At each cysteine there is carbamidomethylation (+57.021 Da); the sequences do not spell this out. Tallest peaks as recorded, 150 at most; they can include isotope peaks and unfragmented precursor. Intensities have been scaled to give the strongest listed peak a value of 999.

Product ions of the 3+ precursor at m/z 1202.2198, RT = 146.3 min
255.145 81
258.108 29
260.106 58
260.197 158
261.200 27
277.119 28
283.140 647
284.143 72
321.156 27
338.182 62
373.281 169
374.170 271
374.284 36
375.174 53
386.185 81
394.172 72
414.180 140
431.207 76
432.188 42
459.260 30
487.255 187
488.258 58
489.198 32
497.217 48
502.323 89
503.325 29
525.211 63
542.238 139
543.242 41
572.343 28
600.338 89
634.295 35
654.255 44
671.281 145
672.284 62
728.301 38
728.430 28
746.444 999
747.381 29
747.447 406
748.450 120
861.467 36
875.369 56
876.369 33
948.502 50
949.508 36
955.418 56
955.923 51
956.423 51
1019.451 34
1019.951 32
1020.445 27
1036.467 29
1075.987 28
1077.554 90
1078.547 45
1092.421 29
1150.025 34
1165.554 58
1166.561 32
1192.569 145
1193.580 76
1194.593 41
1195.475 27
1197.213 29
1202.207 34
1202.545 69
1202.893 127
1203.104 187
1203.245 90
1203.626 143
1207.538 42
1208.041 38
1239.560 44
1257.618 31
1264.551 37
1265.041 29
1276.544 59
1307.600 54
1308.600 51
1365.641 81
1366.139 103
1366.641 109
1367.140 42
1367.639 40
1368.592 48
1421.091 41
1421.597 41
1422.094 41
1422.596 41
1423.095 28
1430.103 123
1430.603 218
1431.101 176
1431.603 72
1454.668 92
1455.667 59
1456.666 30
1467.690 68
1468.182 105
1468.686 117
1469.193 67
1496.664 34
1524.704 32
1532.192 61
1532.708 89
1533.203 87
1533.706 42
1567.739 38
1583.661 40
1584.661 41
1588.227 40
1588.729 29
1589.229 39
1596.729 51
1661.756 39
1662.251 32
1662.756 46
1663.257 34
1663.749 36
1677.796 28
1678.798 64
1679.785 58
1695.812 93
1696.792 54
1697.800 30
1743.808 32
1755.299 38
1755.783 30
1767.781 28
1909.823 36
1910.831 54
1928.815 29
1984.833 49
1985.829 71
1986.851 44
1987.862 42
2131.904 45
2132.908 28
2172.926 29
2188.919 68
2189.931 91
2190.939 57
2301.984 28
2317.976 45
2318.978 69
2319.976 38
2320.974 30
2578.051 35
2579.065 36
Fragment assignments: {"255.145": "a3", "258.108": "internal-QE", "260.106": "internal-QM", "260.197": "y2", "261.200": "y2 isotope", "277.119": "internal-FE", "283.140": "b3", "284.143": "b3 isotope", "373.281": "y3", "374.170": "internal-PFE", "374.284": "y3 isotope", "375.174": "internal-PFE isotope", "386.185": "a4", "414.180": "b4", "487.255": "internal-PFEL", "488.258": "internal-PFEL isotope", "489.198": "internal-DPFE", "502.323": "y4", "503.325": "y4 isotope", "525.211": "b5-NH3", "542.238": "b5", "543.242": "b5 isotope", "600.338": "internal-PFELL", "654.255": "b6-NH3", "671.281": "b6", "672.284": "b6 isotope", "728.301": "b7", "728.430": "y6-H2O", "746.444": "y6", "747.447": "y6 isotope", "748.450": "y6 2nd isotope", "861.467": "y7", "875.369": "b8", "876.369": "b8 isotope", "948.502": "y8", "949.508": "y8 isotope", "955.418": "b17++", "955.923": "b17++ isotope", "956.423": "b17++ 2nd isotope", "1019.451": "b18++", "1019.951": "b18++ isotope", "1020.445": "b18++ 2nd isotope", "1075.987": "b19++", "1077.554": "y9", "1092.421": "b10", "1192.569": "y10", "1193.580": "y10 isotope", "1194.593": "y10 2nd isotope", "1202.207": "precursor+++", "1202.545": "precursor+++ isotope", "1264.551": "b22++", "1276.544": "b12", "1307.600": "y11", "1308.600": "y11 isotope", "1365.641": "y23++", "1366.139": "y23++ isotope", "1366.641": "y23++ 2nd isotope", "1367.140": "y23++ 3rd isotope", "1421.091": "b25-H2O++", "1421.597": "b25-H2O++ isotope", "1422.094": "b25-H2O++ 2nd isotope", "1422.596": "b25-H2O++ 3rd isotope", "1430.103": "b25++", "1430.603": "b25++ isotope", "1431.101": "b25++ 2nd isotope", "1431.603": "b25++ 3rd isotope", "1454.668": "y12", "1455.667": "y12 isotope", "1456.666": "y12 2nd isotope", "1467.690": "y25++", "1468.182": "y25++ isotope", "1468.686": "y25++ 2nd isotope", "1469.193": "y25++ 3rd isotope", "1532.192": "y26++", "1567.739": "y13", "1661.756": "y28++", "1662.251": "y28++ isotope", "1662.756": "y28++ 2nd isotope", "1663.257": "y28++ 3rd isotope", "1677.796": "y14-H2O", "1678.798": "y14-NH3", "1695.812": "y14", "1909.823": "b17", "1910.831": "b17 isotope"}
Peptide call: PGQMQEGFGCAITNRFDQLFDDESDPFELLK
Confidence in the match: confident
Molecular formula: C158H234N40O53S2
Theoretical neutral mass: 3603.6286 Da
Intensity explained: 71%
Bonds covered: 20 of 30
Source protein: SERPINE1 mRNA binding protein 1a (serbp1a, A0A8C4HD50)
Residues: 2-32
Precursor neutral mass: 3603.638 Da

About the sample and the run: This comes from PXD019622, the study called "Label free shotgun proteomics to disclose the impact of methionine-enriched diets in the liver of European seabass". The origin of the sample is Dicentrarchus labrax. Conditions of this sample: material: liver; time: 85 days of feeding. Digest: trypsin. For these measurements the instrument was Q Exactive.